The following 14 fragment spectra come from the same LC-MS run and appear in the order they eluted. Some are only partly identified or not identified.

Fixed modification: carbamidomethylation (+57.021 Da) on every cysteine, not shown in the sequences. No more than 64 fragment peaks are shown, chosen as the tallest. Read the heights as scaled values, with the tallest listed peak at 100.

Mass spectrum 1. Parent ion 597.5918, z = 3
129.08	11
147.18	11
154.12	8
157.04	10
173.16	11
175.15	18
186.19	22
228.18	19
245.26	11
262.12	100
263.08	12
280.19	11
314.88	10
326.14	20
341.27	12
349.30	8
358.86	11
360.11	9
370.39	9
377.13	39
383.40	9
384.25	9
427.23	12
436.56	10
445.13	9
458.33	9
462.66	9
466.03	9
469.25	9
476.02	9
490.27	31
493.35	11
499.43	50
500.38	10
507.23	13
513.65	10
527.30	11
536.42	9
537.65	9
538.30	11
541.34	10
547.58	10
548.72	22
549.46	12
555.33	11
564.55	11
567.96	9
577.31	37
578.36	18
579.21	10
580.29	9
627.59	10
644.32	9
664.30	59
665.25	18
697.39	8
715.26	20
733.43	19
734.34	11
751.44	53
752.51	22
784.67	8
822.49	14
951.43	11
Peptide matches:
1) SGT[Phospho]PDKESSASSSLDSR (low)
2) S[Phospho]GTPDKESSASSSLDSR (very low)
3) SGTPDKES[Phospho]SASSSLDSR (very low)
4) SGTPDKESS[Phospho]ASSSLDSR (very low)
The site of the modification is ambiguous.
Protein: Probable 26S proteasome subunit YTA6 (YTA6, P40328); Organism: Saccharomyces cerevisiae
Matched peaks for the leading candidate: 175.15 is y(1), 228.18 is b(3)-H3PO4, 262.12 is y(2), 326.14 is b(3), 349.30 is b(7)-H3PO4++, 377.13 is y(3), 490.27 is y(4), 538.30 is b(5), 564.55 is b(11)++, 577.31 is y(5), 578.36 is y(5) isotope, 627.59 is y(12)++, 664.30 is y(6), 665.25 is y(6) isotope, 697.39 is b(7)-H3PO4, 733.43 is y(14)++ or y(7)-H2O, 751.44 is y(7), 752.51 is y(7) isotope, 822.49 is y(8)

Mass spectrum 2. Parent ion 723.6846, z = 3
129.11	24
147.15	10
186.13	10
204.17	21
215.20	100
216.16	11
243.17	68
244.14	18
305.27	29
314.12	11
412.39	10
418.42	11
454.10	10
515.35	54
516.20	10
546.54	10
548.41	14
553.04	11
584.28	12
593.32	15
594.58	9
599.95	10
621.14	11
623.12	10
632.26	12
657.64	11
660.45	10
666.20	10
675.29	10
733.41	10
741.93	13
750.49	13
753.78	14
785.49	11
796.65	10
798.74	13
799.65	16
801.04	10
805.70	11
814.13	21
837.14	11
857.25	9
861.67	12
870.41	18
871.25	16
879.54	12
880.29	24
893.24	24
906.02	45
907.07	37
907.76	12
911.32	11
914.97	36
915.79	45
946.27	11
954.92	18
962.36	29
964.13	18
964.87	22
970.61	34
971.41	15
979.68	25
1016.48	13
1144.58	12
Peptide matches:
1) IEASGDDRTNAQKTS[Phospho]PITGK (fairly high)
2) IEASGDDRTNAQKT[Phospho]SPITGK (very low)
The site of the modification is ambiguous.
Chemical formula: C85H146N27O37P; Calculated mass: 2168.0111 Da; Protein: Chromosome transmission fidelity protein 18 (CTF18, P49956); Organism: Saccharomyces cerevisiae
Matched peaks for the leading candidate: 129.11 is y(1)-H2O, 147.15 is y(1), 186.13 is y(2)-H2O, 204.17 is y(2), 215.20 is a(2), 243.17 is b(2), 305.27 is y(3), 314.12 is b(3), 418.42 is y(4), 515.35 is y(5), 516.20 is y(5) isotope, 584.28 is y(6)-H3PO4, 675.29 is b(19)+++, 879.54 is y(17)-H3PO4++, 911.32 is y(8), 914.97 is y(18)-H3PO4++, 964.13 is y(18)++, 979.68 is y(19)-H3PO4++

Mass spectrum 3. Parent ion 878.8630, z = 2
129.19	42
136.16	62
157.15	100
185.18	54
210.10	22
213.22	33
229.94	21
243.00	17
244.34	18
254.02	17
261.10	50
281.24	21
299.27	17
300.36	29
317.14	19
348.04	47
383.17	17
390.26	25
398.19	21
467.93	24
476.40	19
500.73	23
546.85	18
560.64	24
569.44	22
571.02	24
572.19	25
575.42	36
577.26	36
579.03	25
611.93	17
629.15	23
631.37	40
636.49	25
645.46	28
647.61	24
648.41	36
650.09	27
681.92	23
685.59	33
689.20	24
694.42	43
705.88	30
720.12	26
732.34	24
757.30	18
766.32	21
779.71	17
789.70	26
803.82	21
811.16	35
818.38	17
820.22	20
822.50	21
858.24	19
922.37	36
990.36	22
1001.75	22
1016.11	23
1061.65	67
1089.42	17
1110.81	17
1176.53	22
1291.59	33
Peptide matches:
1) AIS[Phospho]PDNASTNENDSNK (medium)
2) AISPDNAS[Phospho]TNENDSNK (very low)
The site of the modification is ambiguous.
Protein: E3 ubiquitin-protein ligase UBR2 (UBR2, Q07963); Organism: Saccharomyces cerevisiae
Matched peaks for the leading candidate: 129.19 is y(1)-H2O, 157.15 is a(2), 185.18 is b(2), 243.00 is y(2)-H2O, 254.02 is b(3)-H3PO4, 261.10 is y(2), 348.04 is y(3), 577.26 is y(5), 650.09 is a(6), 689.20 is y(6)-NH3, 732.34 is b(7)-NH3, 818.38 is b(8)-H2O, 820.22 is y(7), 990.36 is y(9)-H2O, 1176.53 is y(11)-NH3

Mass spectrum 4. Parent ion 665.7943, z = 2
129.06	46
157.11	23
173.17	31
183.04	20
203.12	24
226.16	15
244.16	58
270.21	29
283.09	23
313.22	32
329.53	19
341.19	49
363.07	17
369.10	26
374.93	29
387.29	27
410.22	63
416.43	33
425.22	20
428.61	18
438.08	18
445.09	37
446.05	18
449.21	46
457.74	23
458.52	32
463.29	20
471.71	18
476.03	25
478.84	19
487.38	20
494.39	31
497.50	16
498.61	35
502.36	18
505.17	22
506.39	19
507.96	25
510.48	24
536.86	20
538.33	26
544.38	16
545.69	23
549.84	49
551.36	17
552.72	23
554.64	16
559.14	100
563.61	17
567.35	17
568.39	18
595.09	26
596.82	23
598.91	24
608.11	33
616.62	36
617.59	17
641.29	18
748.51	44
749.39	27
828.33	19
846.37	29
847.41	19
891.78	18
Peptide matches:
1) S[Phospho]DTTPIKPS[Phospho]PK (medium)
2) SDTT[Phospho]PIKPS[Phospho]PK (very low)
3) SDT[Phospho]TPIKPS[Phospho]PK (very low)
The site of the modification is ambiguous.
Protein: Protein DSF2 (DSF2, P38213); Organism: Saccharomyces cerevisiae
Matched peaks for the leading candidate: 129.06 is y(1)-H2O, 226.16 is y(2)-H2O, 244.16 is y(2), 283.09 is b(2), 313.22 is y(3)-H3PO4, 387.29 is b(4)-H3PO4, 410.22 is y(4)-H3PO4, 538.33 is y(5)-H3PO4, 616.62 is p-H3PO4++, 748.51 is y(7)-H3PO4, 846.37 is y(7), 847.41 is y(7) isotope

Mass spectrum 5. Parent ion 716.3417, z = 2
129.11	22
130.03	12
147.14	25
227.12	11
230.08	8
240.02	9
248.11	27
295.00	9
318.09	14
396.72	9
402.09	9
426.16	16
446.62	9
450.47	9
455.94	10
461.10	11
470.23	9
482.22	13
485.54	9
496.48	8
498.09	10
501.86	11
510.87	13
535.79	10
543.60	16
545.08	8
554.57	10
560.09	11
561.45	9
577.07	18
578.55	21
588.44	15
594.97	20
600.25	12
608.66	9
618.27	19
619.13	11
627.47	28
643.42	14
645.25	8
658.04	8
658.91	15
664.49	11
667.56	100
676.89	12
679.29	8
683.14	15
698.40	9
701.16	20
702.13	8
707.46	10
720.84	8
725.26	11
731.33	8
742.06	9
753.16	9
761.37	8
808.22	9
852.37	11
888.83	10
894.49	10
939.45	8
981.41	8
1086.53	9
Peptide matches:
1) SRIS[Phospho]SNPQSFTK (low)
2) SRISS[Phospho]NPQSFTK (very low)
3) S[Phospho]RISSNPQSFTK (very low)
The site of the modification is ambiguous.
Protein: Casein kinase I homolog 3 (YCK3, P39962); Organism: Saccharomyces cerevisiae
Matched peaks for the leading candidate: 129.11 is y(1)-H2O, 147.14 is y(1), 227.12 is b(2)-NH3, 230.08 is y(2)-H2O, 248.11 is y(2), 426.16 is b(4)-H3PO4, 482.22 is y(4), 667.56 is p-H3PO4++, 725.26 is b(6), 852.37 is b(8)-H3PO4, 939.45 is b(9)-H3PO4, 1086.53 is b(10)-H3PO4

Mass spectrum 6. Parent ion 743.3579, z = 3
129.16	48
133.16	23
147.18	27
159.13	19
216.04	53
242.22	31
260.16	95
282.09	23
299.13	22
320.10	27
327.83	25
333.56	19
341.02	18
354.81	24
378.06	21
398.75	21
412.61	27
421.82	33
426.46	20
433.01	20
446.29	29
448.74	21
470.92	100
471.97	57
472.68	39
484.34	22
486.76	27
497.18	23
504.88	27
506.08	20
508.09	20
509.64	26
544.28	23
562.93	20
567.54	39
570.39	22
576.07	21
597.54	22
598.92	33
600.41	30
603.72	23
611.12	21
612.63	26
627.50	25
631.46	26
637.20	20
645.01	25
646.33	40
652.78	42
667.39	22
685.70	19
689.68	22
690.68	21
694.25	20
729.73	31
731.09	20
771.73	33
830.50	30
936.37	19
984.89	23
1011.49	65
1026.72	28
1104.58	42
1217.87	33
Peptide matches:
1) ARSSS[Phospho]VSNAALCNTEKPDLK (very low)
2) ARSS[Phospho]SVSNAALCNTEKPDLK (very low)
3) ARS[Phospho]SSVSNAALCNTEKPDLK (very low)
4) ARSSSVS[Phospho]NAALCNTEKPDLK (very low)
The site of the modification is ambiguous.
Protein: GLC7-interacting protein 3 (GIP3, Q03016); Organism: Saccharomyces cerevisiae
Matched peaks for the leading candidate: 129.16 is y(1)-H2O, 147.18 is y(1), 242.22 is y(2)-H2O, 260.16 is y(2), 421.82 is b(9)-H3PO4++, 470.92 is b(9)++, 562.93 is b(11)++, 570.39 is b(6)-H3PO4, 600.41 is y(5), 645.01 is y(11)++, 729.73 is y(6), 830.50 is y(7) or y(15)++, 936.37 is b(18)-H3PO4++, 984.89 is b(18)++, 1011.49 is b(10), 1104.58 is y(9), 1217.87 is y(10)

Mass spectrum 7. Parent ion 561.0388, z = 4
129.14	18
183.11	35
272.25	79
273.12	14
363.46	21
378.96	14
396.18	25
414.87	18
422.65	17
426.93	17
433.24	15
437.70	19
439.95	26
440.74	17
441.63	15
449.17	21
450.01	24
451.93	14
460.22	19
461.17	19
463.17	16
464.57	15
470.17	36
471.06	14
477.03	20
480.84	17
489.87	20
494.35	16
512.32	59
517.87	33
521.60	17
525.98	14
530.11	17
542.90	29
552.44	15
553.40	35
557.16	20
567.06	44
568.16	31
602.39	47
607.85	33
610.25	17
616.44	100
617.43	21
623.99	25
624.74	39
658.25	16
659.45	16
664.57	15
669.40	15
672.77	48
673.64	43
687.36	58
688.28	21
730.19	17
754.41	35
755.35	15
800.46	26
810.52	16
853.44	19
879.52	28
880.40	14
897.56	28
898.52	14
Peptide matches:
1) KGSNNS[Phospho]NRPPVIPLGTQEPR (low)
2) KGS[Phospho]NNSNRPPVIPLGTQEPR (low)
The site of the modification is ambiguous.
Protein: COPII coat assembly protein SEC16 (SEC16, P48415); Organism: Saccharomyces cerevisiae
Matched peaks for the leading candidate: 272.25 is y(2), 470.17 is b(8)++, 517.87 is b(10)-H3PO4++, 567.06 is b(10)++, 616.44 is b(11)++, 623.99 is b(12)-H3PO4++, 669.40 is y(6)-H2O, 672.77 is b(12)++ or b(13)-H3PO4++, 687.36 is y(6), 688.28 is y(6) isotope, 800.46 is y(7), 897.56 is y(8), 898.52 is y(8) isotope

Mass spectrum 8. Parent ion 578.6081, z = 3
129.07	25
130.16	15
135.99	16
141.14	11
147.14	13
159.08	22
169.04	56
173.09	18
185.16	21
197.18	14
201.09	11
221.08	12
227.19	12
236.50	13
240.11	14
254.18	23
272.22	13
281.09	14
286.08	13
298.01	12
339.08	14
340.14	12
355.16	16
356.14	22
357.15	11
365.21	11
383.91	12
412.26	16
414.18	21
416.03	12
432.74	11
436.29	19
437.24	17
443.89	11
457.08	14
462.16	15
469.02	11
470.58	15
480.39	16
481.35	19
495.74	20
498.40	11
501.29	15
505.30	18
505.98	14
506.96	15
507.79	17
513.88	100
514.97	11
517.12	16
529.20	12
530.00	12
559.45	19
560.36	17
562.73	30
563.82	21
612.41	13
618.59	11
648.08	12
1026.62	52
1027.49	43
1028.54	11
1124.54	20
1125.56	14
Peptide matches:
1) ASIAAPVPCSDLHS[Phospho]TK (low)
2) ASIAAPVPCS[Phospho]DLHSTK (very low)
3) ASIAAPVPCSDLHST[Phospho]K (very low)
The site of the modification is ambiguous.
Protein: Uncharacterized transporter ESBP6 (ESBP6, P53918); Organism: Saccharomyces cerevisiae
Matched peaks for the leading candidate: 129.07 is y(1)-H2O, 141.14 is b(2)-H2O, 147.14 is y(1), 159.08 is b(2), 254.18 is b(3)-H2O, 272.22 is b(3), 414.18 is b(5), 513.88 is y(9)-H3PO4++ or y(8)++, 562.73 is y(9)++, 612.41 is y(10)++, 1124.54 is y(9), 1125.56 is y(9) isotope

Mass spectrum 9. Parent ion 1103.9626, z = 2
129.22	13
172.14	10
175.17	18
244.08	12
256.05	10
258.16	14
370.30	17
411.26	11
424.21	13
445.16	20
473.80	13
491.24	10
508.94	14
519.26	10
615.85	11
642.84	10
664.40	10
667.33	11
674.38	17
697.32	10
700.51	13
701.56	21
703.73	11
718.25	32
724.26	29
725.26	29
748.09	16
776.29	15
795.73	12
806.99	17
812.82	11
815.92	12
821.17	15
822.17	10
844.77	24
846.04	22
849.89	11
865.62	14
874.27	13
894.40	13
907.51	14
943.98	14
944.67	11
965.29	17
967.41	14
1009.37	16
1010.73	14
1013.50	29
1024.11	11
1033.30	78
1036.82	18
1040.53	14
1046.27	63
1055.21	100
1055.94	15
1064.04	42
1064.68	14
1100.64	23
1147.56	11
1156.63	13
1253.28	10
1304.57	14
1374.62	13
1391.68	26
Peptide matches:
1) RTS[Phospho]YIDQYSSSDSNFNSR (medium)
2) RT[Phospho]SYIDQYSSSDSNFNSR (very low)
The site of the modification is ambiguous.
Protein: BEM1-interacting protein 2 (BOI2, P39969); Organism: Saccharomyces cerevisiae
Matched peaks for the leading candidate: 129.22 is a(1), 175.17 is y(1), 258.16 is b(2), 701.56 is b(5), 718.25 is b(6)-H3PO4, 724.26 is y(6), 944.67 is b(7), 1009.37 is b(8)-H3PO4, 1013.50 is y(9), 1055.21 is p-H3PO4++, 1100.64 is y(10), 1374.62 is y(12)-NH3, 1391.68 is y(12)

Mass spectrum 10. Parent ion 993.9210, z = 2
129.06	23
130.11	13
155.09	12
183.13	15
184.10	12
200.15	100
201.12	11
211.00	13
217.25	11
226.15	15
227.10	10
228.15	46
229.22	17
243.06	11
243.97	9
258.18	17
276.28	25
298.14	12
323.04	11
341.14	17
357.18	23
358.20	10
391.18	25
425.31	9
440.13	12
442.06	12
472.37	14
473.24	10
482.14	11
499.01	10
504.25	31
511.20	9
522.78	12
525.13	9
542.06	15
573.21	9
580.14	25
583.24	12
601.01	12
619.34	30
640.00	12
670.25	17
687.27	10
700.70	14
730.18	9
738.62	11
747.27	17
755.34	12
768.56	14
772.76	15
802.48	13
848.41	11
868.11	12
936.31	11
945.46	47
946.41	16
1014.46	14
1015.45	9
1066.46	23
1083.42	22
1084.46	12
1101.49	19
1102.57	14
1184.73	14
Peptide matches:
1) NLENDTTSS[Phospho]PTQDLDEK (medium)
2) NLENDTTS[Phospho]SPTQDLDEK (very low)
3) NLENDTT[Phospho]SSPTQDLDEK (very low)
The site of the modification is ambiguous.
Protein: Eisosome protein SEG1 (SEG1, Q04279); Organism: Saccharomyces cerevisiae
Matched peaks for the leading candidate: 129.06 is y(1)-H2O, 200.15 is a(2), 228.15 is b(2), 258.18 is y(2)-H2O, 276.28 is y(2), 357.18 is b(3), 391.18 is y(3), 504.25 is y(4), 619.34 is y(5), 670.25 is b(6)-NH3, 687.27 is b(6), 747.27 is y(6), 848.41 is y(7), 945.46 is y(8), 946.41 is y(8) isotope, 1014.46 is y(9)-H3PO4, 1015.45 is y(9)-H3PO4 isotope, 1101.49 is y(10)-H3PO4, 1102.57 is y(10)-H3PO4 isotope

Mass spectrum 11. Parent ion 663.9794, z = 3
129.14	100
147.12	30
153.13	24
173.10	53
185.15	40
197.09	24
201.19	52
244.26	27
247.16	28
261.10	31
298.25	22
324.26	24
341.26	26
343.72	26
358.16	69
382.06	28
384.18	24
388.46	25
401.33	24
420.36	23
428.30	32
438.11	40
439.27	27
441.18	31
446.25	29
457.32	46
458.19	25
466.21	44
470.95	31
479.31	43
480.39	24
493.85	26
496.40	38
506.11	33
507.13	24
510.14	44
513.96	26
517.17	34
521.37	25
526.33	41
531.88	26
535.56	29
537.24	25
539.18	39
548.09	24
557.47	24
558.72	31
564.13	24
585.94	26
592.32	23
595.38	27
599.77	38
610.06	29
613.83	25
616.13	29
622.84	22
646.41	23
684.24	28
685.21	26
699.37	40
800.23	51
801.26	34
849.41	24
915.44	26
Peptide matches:
1) LSDIKLEDFETSSS[Phospho]PNK (fairly high)
2) LSDIKLEDFETSS[Phospho]SPNK (very low)
3) LSDIKLEDFETS[Phospho]SSPNK (very low)
The site of the modification is ambiguous.
Chemical formula: C82H133N20O35P; Calculated mass: 1988.8980 Da; Protein: Uroporphyrinogen-III C-methyltransferase (MET1, P36150); Organism: Saccharomyces cerevisiae
Matched peaks for the leading candidate: 129.14 is y(1)-H2O, 147.12 is y(1), 173.10 is a(2), 201.19 is b(2), 261.10 is y(2), 358.16 is y(3), 539.18 is y(9)++, 646.41 is b(11)++, 699.37 is y(6), 800.23 is y(7), 801.26 is y(7) isotope

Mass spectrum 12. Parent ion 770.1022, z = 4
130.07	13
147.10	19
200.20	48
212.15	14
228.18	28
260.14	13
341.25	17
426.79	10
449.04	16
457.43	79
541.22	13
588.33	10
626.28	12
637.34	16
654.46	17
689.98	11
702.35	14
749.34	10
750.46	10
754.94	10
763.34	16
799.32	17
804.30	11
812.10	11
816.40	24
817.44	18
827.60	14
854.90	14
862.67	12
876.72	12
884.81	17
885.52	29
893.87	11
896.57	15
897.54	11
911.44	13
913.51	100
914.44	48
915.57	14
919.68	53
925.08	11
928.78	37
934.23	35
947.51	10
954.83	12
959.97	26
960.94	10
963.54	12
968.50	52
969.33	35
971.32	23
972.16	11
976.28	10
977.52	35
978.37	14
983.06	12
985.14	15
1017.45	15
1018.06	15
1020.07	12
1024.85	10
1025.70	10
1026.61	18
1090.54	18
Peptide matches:
1) NLLSSS[Phospho]DSRRNS[Phospho]QDEDSLPNNTNLIK (very low)
2) NLLSS[Phospho]SDSRRNS[Phospho]QDEDSLPNNTNLIK (very low)
3) NLLSS[Phospho]S[Phospho]DSRRNSQDEDSLPNNTNLIK (very low)
4) NLLSS[Phospho]SDS[Phospho]RRNSQDEDSLPNNTNLIK (very low)
The site of the modification is ambiguous.
Matched peaks for the leading candidate: 130.07 is y(1)-NH3, 147.10 is y(1), 200.20 is a(2), 228.18 is b(2), 260.14 is y(2), 341.25 is b(3), 457.43 is y(8)++, 588.33 is y(5), 702.35 is y(6), 812.10 is b(14)-H3PO4++, 816.40 is y(7), 913.51 is y(8), 914.44 is y(8) isotope, 977.52 is b(17)-H3PO4++, 983.06 is b(16)++, 1017.45 is b(17)-H2O++, 1026.61 is y(9)

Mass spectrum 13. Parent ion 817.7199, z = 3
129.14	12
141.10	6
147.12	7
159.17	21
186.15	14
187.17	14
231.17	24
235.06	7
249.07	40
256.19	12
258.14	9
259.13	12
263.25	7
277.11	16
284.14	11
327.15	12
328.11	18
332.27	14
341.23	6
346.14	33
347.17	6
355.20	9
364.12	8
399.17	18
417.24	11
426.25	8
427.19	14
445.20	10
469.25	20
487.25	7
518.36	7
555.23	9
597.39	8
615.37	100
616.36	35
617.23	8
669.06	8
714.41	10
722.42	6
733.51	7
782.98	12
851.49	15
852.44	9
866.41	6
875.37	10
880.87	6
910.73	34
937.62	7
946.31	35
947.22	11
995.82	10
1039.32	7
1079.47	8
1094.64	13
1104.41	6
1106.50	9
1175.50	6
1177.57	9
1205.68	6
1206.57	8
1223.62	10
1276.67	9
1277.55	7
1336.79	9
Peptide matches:
1) EFSVAAS[Phospho]DVELENEHVPWGKK (fairly high)
Chemical formula: C106H160N27O38P; Calculated mass: 2450.1155 Da; Protein: Choline transporter (HNM1, P19807); Organism: Saccharomyces cerevisiae
Matched peaks: 129.14 is y(1)-H2O, 147.12 is y(1), 159.17 is imm(W), 249.07 is a(2), 258.14 is y(2)-NH3, 259.13 is b(2)-H2O, 277.11 is b(2), 332.27 is y(3), 346.14 is b(3)-H2O, 364.12 is b(3), 426.25 is y(7)++, 445.20 is b(4)-H2O, 518.36 is y(4), 597.39 is y(5)-H2O, 615.37 is y(5), 616.36 is y(5) isotope, 669.06 is y(11)++, 714.41 is y(6), 733.51 is y(12)++, 782.98 is y(13)++, 851.49 is y(7), 852.44 is y(7) isotope, 910.73 is y(16)-H3PO4++, 946.31 is y(17)-H3PO4++, 1039.32 is y(19)-H3PO4++, 1094.64 is y(9), 1104.41 is b(20)-H3PO4++, 1205.68 is y(10)-H2O, 1206.57 is y(10)-NH3, 1223.62 is y(10), 1336.79 is y(11)

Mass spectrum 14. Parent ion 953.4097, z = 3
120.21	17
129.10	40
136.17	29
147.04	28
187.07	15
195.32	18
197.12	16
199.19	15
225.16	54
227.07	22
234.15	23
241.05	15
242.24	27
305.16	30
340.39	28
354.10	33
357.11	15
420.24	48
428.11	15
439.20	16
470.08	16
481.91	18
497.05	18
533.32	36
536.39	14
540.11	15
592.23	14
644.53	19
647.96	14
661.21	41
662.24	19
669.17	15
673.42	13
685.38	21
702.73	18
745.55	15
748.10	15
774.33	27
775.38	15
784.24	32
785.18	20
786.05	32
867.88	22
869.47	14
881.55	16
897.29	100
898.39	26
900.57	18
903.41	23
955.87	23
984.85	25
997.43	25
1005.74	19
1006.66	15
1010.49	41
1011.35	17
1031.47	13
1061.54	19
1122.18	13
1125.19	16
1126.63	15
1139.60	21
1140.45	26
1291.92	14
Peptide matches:
1) SHEGEEDLLEYS[Phospho]DNEQEIQIDASK (medium)
2) SHEGEEDLLEY[Phospho]SDNEQEIQIDASK (very low)
The site of the modification is ambiguous.
Protein: ATP-dependent RNA helicase SUB2 (SUB2, Q07478); Organism: Saccharomyces cerevisiae
Matched peaks for the leading candidate: 129.10 is y(1)-H2O, 136.17 is imm(Y), 147.04 is y(1), 197.12 is a(2), 225.16 is b(2), 234.15 is y(2), 305.16 is y(3), 354.10 is b(3), 420.24 is y(4), 533.32 is y(5), 540.11 is b(5), 661.21 is y(6), 662.24 is y(6) isotope, 669.17 is b(6), 774.33 is y(7), 775.38 is y(7) isotope, 784.24 is b(7), 785.18 is b(7) isotope, 897.29 is b(8), 898.39 is b(8) isotope, 903.41 is y(8), 1010.49 is b(9), 1011.35 is b(9) isotope, 1031.47 is y(9), 1139.60 is b(10)

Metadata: This one is from Saccharomyces cerevisiae. The digesting enzyme was trypsin. Note that the instrument was Orbitrap Fusion Lumos. Fragments were measured at unit resolution, so match them within 0.5 m/z.